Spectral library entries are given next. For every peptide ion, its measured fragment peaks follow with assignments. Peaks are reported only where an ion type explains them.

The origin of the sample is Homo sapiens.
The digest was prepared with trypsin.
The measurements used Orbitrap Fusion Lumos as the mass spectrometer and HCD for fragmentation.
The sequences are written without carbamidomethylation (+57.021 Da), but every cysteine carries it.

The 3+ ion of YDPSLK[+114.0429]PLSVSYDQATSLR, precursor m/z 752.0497
1040.50 1000 y9
790.41 870 y7
1436.73 611 y13
953.46 573 y8
540.32 486 int PSLK[+114.0429]
251.10 458 a2
547.32 371 y5
476.28 332 y4
675.38 302 y6
1226.60 285 y11
988.53 278 y17^2
839.95 267 y14^2
279.10 231 b2
1139.57 223 y10
175.12 202 y1
773.38 199 y7-NH3
185.09 164 int PS
375.23 154 y3
P(correct): 99%